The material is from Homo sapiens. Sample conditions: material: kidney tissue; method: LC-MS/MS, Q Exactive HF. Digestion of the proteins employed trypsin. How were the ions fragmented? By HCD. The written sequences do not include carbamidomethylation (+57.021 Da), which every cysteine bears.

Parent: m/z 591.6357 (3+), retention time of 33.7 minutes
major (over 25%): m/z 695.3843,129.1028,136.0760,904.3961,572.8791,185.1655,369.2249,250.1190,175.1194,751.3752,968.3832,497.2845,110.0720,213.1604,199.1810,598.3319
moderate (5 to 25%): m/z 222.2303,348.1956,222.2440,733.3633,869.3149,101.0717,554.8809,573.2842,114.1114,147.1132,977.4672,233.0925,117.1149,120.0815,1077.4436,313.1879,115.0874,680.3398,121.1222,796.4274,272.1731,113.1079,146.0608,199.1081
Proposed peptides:
#1 LLNDHSAPETPTQPPR - very strong
Monoisotopic mass: 1771.8853 Da
Error: -0.0 ppm
Source protein: Sushi, nidogen and EGF-like domain-containing protein 1 (SNED1, Q8TER0)
Measured neutral mass: 1771.885 Da
Fragment annotation:
Imm-Q	101.07
Imm-H	110.07
y1	175.12
a2	199.18
y2	272.17
y6²⁺	348.20
y3	369.22
y4	497.28
y5	598.33
b6	680.34
y6	695.38
b7-H2O	733.36
b7	751.38
y7	796.43
b9	977.47